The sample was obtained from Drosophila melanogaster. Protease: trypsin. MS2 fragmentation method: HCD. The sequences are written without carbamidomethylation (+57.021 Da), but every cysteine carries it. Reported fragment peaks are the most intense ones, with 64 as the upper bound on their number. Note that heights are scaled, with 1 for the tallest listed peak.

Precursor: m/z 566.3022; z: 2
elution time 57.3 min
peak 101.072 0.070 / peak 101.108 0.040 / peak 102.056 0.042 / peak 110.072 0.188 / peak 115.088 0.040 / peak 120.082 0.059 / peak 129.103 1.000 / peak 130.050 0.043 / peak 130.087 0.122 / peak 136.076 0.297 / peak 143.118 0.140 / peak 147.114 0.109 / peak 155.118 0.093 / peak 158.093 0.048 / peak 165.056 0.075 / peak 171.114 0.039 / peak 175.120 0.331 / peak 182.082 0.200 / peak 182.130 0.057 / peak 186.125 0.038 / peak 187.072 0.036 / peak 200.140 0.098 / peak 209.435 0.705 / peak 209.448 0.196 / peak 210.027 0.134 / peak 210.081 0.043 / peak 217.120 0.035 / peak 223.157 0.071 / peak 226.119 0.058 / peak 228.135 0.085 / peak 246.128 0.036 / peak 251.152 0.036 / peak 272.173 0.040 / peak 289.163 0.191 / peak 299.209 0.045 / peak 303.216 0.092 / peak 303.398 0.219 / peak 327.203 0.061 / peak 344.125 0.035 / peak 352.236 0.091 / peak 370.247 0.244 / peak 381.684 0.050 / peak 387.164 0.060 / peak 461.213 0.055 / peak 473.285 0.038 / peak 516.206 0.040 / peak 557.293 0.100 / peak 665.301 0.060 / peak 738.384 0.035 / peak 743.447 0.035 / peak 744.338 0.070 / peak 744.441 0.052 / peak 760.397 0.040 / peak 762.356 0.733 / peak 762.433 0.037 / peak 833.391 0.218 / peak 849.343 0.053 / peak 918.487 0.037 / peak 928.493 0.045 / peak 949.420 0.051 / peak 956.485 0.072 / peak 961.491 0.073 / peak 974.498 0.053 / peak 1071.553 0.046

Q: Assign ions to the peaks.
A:
| m/z | ion |
|---|---|
| 175.120 | y1 |
| 289.163 | y2 |
| 461.213 | y4 |
| 665.301 | y6 |
| 762.356 | y7 |
| 381.684 | y7 2+ |
| 833.391 | y8 |
| 961.491 | y9 |
| 171.114 | b2 |
| 299.209 | b3 |
| 370.247 | b4 |
| 158.093 | y1-NH3 |
| 387.164 | y3-NH3 |
| 352.236 | b4-H2O |
| 143.118 | a2 |
| 557.293 | prec-H2O 2+ |
| 226.119 | int APG |
| 101.108 | K immonium |
| 120.082 | F immonium |

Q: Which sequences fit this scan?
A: AVKAPGFGDNR - very high

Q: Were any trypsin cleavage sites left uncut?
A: After K3; 1 in total.

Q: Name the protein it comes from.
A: Heat shock protein 60A (Hsp60A, O02649), residues 295 to 305 (other genes whose proteins hold it: 1).

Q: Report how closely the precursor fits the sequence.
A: Theoretical m/z = 566.2989, thus error = +5.8 ppm.